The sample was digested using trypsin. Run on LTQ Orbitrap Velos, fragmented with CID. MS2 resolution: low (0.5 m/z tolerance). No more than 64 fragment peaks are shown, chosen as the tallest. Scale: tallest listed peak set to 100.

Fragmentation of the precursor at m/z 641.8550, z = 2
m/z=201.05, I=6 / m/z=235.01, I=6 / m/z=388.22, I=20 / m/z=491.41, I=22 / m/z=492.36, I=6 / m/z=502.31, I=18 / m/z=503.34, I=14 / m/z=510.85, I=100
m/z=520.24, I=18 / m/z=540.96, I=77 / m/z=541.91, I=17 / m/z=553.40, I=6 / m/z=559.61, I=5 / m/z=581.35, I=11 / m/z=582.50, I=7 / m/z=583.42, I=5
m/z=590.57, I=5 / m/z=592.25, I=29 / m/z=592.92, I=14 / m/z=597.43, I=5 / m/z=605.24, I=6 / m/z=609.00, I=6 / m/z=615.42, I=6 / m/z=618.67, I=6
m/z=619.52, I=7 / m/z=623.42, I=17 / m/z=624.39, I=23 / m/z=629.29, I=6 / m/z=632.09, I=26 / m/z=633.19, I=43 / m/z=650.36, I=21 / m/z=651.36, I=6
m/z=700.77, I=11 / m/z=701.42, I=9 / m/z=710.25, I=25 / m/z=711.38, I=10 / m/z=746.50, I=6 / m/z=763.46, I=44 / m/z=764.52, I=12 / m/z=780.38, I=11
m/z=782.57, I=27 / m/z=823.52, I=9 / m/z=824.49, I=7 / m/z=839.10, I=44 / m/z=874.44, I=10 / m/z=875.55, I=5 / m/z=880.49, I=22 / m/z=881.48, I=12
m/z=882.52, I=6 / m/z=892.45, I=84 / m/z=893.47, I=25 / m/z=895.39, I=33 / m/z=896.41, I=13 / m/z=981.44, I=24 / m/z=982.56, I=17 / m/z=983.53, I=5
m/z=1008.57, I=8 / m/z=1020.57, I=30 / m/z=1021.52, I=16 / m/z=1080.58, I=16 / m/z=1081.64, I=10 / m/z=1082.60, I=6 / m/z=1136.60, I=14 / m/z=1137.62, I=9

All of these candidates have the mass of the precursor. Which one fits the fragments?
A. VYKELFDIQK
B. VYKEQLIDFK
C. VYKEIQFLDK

Candidate A, VYKELFDIQK. Matching b and y ions: 14 for A, 8 for B and 10 for C.

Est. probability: 0.99
Explained peaks: a2+ = 235.01; y3+ = 388.22; b4-H2O+ = 502.31; y8++ = 510.85; b4+ = 520.24; y9++ = 592.25; a5+ = 605.24; b5-H2O+ = 615.42; y5+ = 650.36; y5+ iso1 = 651.36; y6-NH3+ = 746.50; y6+ = 763.46; y6+ iso1 = 764.52; b6+ = 780.38; y7-H2O+ = 874.44; y7-H2O+ iso1 = 875.55; y7+ = 892.45; y7+ iso1 = 893.47; b7+ = 895.39; b7+ iso1 = 896.41; b8+ = 1008.57; y8+ = 1020.57; y8+ iso1 = 1021.52; b9+ = 1136.60; b9+ iso1 = 1137.62